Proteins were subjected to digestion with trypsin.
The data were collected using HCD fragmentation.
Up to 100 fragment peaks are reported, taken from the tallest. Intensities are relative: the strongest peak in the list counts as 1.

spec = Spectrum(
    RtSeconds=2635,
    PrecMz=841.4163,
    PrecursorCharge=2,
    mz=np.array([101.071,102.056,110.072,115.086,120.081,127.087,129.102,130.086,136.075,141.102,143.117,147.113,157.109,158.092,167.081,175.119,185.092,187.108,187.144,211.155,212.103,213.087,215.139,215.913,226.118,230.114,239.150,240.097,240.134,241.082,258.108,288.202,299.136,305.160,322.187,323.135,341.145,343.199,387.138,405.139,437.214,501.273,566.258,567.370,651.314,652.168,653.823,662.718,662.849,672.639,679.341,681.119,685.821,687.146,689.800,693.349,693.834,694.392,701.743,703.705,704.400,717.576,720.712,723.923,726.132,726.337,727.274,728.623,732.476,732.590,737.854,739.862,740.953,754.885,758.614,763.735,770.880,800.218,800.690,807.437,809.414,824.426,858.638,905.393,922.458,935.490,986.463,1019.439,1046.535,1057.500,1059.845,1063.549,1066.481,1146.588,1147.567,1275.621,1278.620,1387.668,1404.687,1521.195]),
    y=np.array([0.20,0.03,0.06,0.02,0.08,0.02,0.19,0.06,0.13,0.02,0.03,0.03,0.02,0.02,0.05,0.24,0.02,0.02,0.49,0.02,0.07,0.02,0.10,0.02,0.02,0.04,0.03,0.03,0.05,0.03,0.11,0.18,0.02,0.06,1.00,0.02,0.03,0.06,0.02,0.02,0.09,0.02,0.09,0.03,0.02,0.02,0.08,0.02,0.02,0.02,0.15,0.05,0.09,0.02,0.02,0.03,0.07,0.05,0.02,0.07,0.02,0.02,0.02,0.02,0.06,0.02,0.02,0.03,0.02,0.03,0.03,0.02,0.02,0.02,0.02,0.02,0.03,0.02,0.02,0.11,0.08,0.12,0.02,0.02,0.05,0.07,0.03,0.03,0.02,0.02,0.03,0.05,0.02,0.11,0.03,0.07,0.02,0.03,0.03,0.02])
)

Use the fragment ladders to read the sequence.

The neutral mass is 1680.818 Da for the 2+ precursor at m/z 841.4163.

Start at 19.018 (water plus a proton) and follow the y series from the C-terminus:
y1 175.119: +156.101 = R
y2 322.187: +147.068 = F
y3 437.214: +115.027 = D
y4 566.258: +129.044 = E
y5 679.341: +113.083 = L/I
y6 807.437: +128.096 = K
y7 935.490: +128.053 = Q
y8 1063.549: +128.059 = Q
From: last y ion; to: whole peptide (MH+); difference: 618.28 = an open gap

The b ions, taken from the N-terminus, build up from a proton (1.007):
b2 215.139: +214.132 = a gap that fits L/I + T (order open)
b3 343.199: +128.060 = Q

The complement of y 1063.549 lies 276.08 from b 343.199: a gap that fits E + M(+15.99) (order open)

Together the steps give [214.132]Q[276.08]QQKLEDFR, with each open stretch written as its mass. Each L may be isoleucine.

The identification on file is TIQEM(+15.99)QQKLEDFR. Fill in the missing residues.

214.132 Da is TI, whose residues add up to 214.132.
276.08 Da is EM(+15.99), whose residues add up to 276.078.
Its calculated mass is 1680.814 Da, and the precursor gives 1680.818.

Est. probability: 99%
Marked peaks:
| m/z | ion |
|---|---|
| 322.187 | y2 |
| 187.144 | a2 |
| 175.119 | y1 |
| 101.071 | Q immonium |
| 679.341 | y5 |
| 1146.588 | y9-CH4SO |
| 258.108 | QE internal |
| 807.437 | y6 |
| 215.139 | b2 |
| 566.258 | y4 |
| 437.214 | y3 |
| 809.414 | precursor-CH4SO++ |
| 120.081 | F immonium |
| 935.490 | y7 |
| 305.160 | y2-NH3 |
| 343.199 | b3 |
| 1063.549 | y8 |
| 230.114 | QE-CO internal |
| 240.097 | QE-H2O internal |
| 102.056 | E immonium |
| 986.463 | b8-NH3 |
| 158.092 | y1-NH3 |
| 1046.535 | y8-NH3 |
| 157.109 | y1-H2O |